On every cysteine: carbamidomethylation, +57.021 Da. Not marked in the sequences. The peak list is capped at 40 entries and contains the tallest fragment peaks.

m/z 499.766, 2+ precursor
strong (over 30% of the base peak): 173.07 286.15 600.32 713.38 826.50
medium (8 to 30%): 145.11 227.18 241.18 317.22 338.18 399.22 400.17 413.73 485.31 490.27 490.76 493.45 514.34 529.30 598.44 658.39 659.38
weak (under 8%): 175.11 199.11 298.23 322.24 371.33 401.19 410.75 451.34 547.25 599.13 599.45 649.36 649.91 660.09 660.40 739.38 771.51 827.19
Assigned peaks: 145.11: a2+, 173.07: b2+, 175.11: y1+, 286.15: b3+, 322.24: y2+, 371.33: a4+, 399.22: b4+, 413.73: y6++, 485.31: y3+, 490.76: prec-H2O++, 514.34: b5+, 600.32: y4+, 649.36: a6+, 713.38: y5+, 826.50: y6+
Likeliest peptide: TALLDYFR, 99%
Mods: none
Molecular formula: C47H71N11O13
Matched intensity: 68%
Measured neutral mass: 997.517 Da

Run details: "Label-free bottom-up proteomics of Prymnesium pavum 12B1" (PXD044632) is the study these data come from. Taxon: Prymnesium parvum. Conditions of this sample: strain: 12B1; material: lyophilized cell pellet; extract: tryptic peptides (urea/SDS lysate). Proteins were subjected to digestion with trypsin. Spectra were acquired by CID fragmentation; the instrument was Orbitrap Fusion. The fragment scans are low resolution (about ±0.5 m/z).